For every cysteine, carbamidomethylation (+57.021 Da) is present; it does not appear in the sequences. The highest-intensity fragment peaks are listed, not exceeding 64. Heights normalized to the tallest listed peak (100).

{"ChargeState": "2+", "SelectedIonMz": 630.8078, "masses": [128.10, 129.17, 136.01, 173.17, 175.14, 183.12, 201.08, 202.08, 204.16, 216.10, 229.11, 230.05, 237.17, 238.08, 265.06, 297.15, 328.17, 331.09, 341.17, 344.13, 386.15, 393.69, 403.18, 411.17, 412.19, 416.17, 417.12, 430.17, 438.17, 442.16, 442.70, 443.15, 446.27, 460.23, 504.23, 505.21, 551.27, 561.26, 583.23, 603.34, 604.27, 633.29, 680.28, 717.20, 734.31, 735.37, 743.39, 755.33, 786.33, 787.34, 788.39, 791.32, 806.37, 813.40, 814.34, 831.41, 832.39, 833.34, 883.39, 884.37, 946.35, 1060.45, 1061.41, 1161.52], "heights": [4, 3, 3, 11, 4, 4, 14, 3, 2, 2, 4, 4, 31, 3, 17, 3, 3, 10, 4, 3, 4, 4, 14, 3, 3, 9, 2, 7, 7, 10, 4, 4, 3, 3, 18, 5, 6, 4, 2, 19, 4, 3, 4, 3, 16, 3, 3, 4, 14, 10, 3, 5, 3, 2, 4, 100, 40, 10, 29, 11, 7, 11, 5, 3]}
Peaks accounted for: [(831.41, "y7+"), (832.39, "y7+ M+1"), (603.34, "y5+"), (504.23, "y4+"), (734.31, "y6+"), (403.18, "y3+"), (201.08, "b2+"), (1060.45, "y9+"), (173.17, "a2+"), (416.17, "y7++"), (946.35, "y8+"), (430.17, "b4+"), (1061.41, "y9+ M+1"), (505.21, "y4+ M+1"), (604.27, "y5+ M+1"), (175.14, "y1+"), (814.34, "y7-NH3+"), (386.15, "y3-NH3+"), (183.12, "b2-H2O+"), (735.37, "y6+ M+1"), (1161.52, "y10+"), (297.15, "b3-H2O+"), (813.40, "y7-H2O+")]
What it could be:
- VTNDPMVTPMR, 99%
Modifications: none | Molecular formula: C52H89N15O17S2 | Error: +0.6 ppm | Matched intensity: 55% | Backbone bonds with an ion: 9 of 10 | Protein: NAD(P)H-quinone oxidoreductase subunit I (ndhI, Q115G6) | Residues: 149-159 | Species: Trichodesmium erythraeum | Neutral mass: 1259.601 Da

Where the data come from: Sample origin: Trichodesmium erythraeum IMS101. Sample details: strain: IMS101. Protease for the digest: trypsin. The instrument was Orbitrap Fusion. Fragment m/z values are accurate only to about 0.5.